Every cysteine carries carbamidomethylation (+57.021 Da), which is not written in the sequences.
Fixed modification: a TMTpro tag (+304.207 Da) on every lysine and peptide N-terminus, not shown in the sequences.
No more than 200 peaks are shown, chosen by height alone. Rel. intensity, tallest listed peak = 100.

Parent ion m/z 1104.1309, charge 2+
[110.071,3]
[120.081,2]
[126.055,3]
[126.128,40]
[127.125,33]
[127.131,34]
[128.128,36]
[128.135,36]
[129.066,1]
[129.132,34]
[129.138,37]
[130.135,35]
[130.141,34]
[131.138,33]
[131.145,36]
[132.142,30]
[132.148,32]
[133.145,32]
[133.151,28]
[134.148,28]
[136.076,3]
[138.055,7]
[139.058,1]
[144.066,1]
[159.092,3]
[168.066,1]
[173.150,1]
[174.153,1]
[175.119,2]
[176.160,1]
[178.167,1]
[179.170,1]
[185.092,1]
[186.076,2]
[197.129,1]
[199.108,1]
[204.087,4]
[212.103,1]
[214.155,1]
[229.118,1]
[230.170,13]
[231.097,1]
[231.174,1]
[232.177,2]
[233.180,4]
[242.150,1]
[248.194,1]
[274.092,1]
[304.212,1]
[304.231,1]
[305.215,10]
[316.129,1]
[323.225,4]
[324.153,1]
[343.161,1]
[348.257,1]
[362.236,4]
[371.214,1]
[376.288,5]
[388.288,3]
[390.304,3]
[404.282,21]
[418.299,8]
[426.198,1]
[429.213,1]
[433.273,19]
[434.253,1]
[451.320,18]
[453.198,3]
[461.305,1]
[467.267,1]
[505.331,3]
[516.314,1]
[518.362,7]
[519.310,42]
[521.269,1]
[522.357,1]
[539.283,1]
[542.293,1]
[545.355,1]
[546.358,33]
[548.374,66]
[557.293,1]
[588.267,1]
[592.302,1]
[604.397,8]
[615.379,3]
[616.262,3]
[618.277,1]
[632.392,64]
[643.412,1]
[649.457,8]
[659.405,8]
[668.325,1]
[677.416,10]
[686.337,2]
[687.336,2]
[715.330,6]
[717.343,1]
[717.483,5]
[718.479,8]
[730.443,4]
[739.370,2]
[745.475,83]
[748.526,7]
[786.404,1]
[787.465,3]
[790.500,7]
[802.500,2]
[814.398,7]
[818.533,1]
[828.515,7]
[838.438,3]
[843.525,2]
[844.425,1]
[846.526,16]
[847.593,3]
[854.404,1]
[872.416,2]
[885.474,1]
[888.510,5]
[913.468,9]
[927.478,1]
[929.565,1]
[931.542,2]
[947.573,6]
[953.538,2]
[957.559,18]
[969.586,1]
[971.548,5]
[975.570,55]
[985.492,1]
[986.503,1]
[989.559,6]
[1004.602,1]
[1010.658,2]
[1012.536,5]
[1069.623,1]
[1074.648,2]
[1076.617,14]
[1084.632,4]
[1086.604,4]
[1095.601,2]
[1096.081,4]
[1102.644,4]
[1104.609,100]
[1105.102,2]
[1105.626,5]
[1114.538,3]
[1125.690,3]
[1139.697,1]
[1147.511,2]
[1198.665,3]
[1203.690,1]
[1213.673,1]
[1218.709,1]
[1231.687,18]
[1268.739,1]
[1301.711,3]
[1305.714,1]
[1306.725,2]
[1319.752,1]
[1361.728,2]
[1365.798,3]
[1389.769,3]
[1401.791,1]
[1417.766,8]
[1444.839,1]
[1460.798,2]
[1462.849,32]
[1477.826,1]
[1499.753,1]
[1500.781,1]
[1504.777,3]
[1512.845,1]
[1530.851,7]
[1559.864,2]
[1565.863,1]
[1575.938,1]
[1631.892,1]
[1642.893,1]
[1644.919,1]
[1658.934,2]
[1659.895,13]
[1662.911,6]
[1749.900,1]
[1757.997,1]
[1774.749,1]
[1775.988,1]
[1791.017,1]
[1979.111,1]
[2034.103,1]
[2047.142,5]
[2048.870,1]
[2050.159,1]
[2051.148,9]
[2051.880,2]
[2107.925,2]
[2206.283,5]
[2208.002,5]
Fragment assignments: 126.13 reporter, 127.13 reporter, 127.13 reporter, 128.13 reporter, 128.14 reporter, 129.13 reporter, 129.14 reporter, 130.14 reporter, 130.14 reporter, 131.14 reporter, 131.15 reporter, 132.14 reporter, 132.15 reporter, 133.15 reporter, 133.15 reporter, 134.15 reporter, 159.09 imm W, 305.22 tag ion, 343.16 int(PSGT), 362.24 b1, 429.21 int(IEW), 433.27 b2, 451.32 y1, 518.36 a3, 546.36 b3, 548.37 y2, 557.29 int(PSGTTI), 643.41 b4, 659.41 y3-H2O, 677.42 y3, 730.44 b5, 787.47 b6, 790.50 y4, 888.51 b7, 971.55 b8-H2O, 989.56 b8, 1084.63 b9-H2O, 1203.69 a10, 1213.67 b10-H2O, 1218.71 y7, 1231.69 b10, 1319.75 y8, 1389.77 a11, 1417.77 b11, 1460.80 y10-NH3, 1477.83 y10, 1512.85 b12-H2O, 1530.85 b12, 1631.89 a13, 1659.90 b13
Candidate: GALPSGTTIEWLEPK, near certain, 99%
Modified residues: only the fixed ones | Monoisotopic mass: 2206.2495 Da | Share of listed intensity explained: 51% | Backbone bonds with an ion: 13 of 14 | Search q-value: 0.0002 | Protein: Oxysterol-binding protein (Osbpl11, A6IRL8) | Species: Rattus norvegicus

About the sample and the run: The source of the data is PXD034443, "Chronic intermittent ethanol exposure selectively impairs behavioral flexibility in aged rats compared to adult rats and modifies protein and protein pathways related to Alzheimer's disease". Sample source (organism): Rattus norvegicus. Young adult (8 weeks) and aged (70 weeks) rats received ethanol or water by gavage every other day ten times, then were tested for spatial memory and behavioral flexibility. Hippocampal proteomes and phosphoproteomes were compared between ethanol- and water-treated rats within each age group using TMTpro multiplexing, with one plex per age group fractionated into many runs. Experimental condition: material: hippocampus; time: young adult (8 weeks old at start); tmt mix: ethanol gavage and water gavage rats; fraction: 6. Digestion: trypsin. Instrument: Q Exactive HF.